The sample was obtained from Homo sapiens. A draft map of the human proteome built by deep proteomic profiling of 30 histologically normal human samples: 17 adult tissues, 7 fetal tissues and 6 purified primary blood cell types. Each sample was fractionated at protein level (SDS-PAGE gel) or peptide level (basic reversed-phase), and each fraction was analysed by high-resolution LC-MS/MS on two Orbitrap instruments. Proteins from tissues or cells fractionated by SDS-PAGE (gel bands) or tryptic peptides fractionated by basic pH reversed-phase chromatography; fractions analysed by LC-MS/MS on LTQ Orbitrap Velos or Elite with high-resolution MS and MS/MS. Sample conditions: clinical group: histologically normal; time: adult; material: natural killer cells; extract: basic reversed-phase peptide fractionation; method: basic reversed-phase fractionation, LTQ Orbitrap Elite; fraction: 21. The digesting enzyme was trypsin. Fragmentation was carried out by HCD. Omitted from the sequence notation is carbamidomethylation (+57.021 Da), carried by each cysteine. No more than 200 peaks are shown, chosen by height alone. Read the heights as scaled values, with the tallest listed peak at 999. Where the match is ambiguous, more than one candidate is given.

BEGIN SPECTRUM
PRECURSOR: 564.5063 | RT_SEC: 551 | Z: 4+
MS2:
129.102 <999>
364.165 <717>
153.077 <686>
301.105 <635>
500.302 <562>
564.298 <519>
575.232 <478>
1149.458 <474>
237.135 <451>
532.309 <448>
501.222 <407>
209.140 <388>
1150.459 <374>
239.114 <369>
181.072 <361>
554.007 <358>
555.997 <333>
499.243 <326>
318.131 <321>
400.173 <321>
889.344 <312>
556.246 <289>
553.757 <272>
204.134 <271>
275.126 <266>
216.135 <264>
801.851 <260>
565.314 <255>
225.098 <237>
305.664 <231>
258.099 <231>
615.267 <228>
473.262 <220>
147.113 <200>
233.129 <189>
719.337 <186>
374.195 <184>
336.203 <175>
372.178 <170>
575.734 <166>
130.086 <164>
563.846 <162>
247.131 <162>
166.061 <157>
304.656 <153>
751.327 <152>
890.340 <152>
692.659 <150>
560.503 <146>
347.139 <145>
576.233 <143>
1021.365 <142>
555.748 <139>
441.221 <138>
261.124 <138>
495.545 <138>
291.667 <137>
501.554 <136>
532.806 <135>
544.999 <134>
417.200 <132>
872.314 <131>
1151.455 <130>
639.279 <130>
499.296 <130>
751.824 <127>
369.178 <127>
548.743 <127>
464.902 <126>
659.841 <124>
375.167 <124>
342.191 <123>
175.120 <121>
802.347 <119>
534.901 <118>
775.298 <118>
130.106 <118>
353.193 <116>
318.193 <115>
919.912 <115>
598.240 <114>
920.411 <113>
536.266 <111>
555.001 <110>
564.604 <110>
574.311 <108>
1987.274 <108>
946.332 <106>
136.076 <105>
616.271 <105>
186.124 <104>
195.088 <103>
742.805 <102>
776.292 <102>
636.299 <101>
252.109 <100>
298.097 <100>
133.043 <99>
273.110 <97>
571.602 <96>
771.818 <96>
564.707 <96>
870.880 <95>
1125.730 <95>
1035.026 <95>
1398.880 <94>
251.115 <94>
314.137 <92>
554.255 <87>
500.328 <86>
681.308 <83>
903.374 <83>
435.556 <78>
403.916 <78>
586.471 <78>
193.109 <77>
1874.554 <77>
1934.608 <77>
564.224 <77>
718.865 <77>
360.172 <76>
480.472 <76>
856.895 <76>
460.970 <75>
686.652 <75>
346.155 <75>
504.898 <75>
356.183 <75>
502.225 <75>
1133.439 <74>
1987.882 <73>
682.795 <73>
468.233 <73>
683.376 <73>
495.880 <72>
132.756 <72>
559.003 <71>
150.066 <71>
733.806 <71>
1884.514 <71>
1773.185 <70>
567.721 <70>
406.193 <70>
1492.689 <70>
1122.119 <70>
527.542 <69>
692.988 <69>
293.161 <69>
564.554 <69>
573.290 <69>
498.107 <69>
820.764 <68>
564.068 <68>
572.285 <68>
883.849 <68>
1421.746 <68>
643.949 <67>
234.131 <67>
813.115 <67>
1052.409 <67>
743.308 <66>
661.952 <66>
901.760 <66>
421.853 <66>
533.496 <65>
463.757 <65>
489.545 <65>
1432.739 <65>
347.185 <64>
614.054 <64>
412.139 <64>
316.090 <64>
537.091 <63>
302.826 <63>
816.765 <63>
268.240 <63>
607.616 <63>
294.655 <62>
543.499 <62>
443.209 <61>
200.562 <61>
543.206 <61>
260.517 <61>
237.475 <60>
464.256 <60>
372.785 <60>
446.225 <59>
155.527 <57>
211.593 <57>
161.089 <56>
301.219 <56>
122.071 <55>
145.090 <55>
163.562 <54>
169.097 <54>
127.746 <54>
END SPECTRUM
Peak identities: y1-H2O (129.102); y3 (364.165); a1 (153.077); y9++ (575.232); y9 (1149.458); y4 (501.222); y9 isotope (1150.459); b1 (181.072); b2 (318.131); y7 (889.344); y2 (204.134); y13++ (801.851); y5 (615.267); int. HVVH (473.262); y1 (147.113); int. HVV (336.203); y9++ isotope (575.734); y1-NH3 (130.086); y12++ (751.327); y7 isotope (890.340); y3-NH3 (347.139); y9++ 2nd isotope (576.233); b3 (417.200); y7-NH3 (872.314); y9 2nd isotope (1151.455); y10++ (639.279); y12++ isotope (751.824); int. PYN (375.167); y13++ isotope (802.347); y13+++ (534.901); y6 (775.298); y1-H2O isotope (130.106); int. HSK (353.193); y15++ (919.912); y5-NH3 (598.240); y15++ isotope (920.411); immonium Y (136.076); y5 isotope (616.271); y2-H2O (186.124); y12-NH3++ (742.805); immonium C(cam) (133.043); y4++ (251.115); y3-H2O (346.155); y4 isotope (502.225); y11++ (682.795); y8 (1052.409); y12-NH3++ isotope (743.308); int. CNH (412.139); b7++ (446.225)
Peptide matches: {"(carb)-HHVVHTHSKPYNCNHCGK": "99%"}
Monoisotopic mass: 2254.0021 Da
Bond coverage: 16 of 17
Protein: Zinc finger protein 143 (ZNF143, P52747)
Taxon: Homo sapiens
Order not fixed by the main ion series: V4-H5